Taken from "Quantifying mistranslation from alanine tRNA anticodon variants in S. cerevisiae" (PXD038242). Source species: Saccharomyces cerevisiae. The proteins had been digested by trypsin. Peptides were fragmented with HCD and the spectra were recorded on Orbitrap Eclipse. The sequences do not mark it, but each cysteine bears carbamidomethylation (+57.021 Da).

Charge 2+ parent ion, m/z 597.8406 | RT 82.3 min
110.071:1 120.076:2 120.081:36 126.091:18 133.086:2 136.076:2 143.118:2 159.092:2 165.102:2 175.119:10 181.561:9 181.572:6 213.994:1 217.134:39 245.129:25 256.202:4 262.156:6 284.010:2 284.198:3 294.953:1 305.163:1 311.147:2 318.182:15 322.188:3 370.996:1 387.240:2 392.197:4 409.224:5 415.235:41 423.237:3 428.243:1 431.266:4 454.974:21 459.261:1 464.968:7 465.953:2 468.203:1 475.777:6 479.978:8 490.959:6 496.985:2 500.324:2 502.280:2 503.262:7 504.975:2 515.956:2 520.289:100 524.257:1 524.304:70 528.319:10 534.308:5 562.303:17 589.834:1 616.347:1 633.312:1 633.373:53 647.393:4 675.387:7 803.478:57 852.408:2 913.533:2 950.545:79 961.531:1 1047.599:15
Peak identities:
y1: 175.119
y2: 322.188
y3: 423.237
y4: 520.289
y5: 633.373
y6: 803.478
y7: 950.545
y7(2+): 475.777
y8: 1047.599
y8(2+): 524.304
b2: 245.129
b3: 392.197
b4: 562.303
b5: 675.387
y2-NH3: 305.163
y4-H2O: 502.280
y4-NH3: 503.262
y5-NH3: 616.347
b7-H2O(2+): 428.243
a2: 217.134
a4: 534.308
a5: 647.393
int. K[+42.0106]I-CO: 256.202
int. K[+42.0106]I: 284.198
int. FK[+42.0106]: 318.182
int. PFK[+42.0106]: 415.235
int. FK[+42.0106]I: 431.266
int. IPTF: 459.261
int. PFK[+42.0106]I: 528.319
immonium F: 120.081
immonium K(ac)-NH3: 126.091
immonium K(ac): 143.118
Candidates: {"FPFK[+42.0106]IPTFR": "99%"}
Elemental formula: C61H87N13O12 | Precursor mass error: +5.8 ppm | Backbone bonds with an ion: 8 of 8 | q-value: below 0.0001 | Protein match: Vacuolar protein sorting-associated protein 68 (VPS68, Q12016) | Neutral mass: 1193.667 Da | Order not shown by the fragments: none